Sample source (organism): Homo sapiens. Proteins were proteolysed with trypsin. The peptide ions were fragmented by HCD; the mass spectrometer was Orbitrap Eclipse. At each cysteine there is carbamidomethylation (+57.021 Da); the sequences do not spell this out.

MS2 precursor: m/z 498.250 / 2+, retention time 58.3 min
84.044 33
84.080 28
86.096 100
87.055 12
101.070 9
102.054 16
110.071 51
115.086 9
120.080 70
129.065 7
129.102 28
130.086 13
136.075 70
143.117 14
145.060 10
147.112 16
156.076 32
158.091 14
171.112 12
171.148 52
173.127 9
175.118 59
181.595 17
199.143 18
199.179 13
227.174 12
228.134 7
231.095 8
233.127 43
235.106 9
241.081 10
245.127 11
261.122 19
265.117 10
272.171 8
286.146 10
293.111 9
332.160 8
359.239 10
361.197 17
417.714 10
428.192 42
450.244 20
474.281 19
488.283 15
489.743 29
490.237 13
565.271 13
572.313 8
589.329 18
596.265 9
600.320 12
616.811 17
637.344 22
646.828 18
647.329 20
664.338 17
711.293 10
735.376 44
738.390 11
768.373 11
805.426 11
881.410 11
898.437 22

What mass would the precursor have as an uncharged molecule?
Neutral mass = 2 × (m/z − 1.00728) = 994.485 Da.

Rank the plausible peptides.
PYAVDFQR
Match probability: 99%

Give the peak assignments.
imm Q-NH3 84.044
imm Q 101.070
imm F 120.080
imm Y 136.075
y1-NH3+ 158.091
y1+ 175.118
a2+ 233.127
b2+ 261.122
y2-NH3+ 286.146
b3+ 332.160
y3+ 450.244
y4+ 565.271
y5+ 664.338
y6+ 735.376
y7-NH3+ 881.410
y7+ 898.437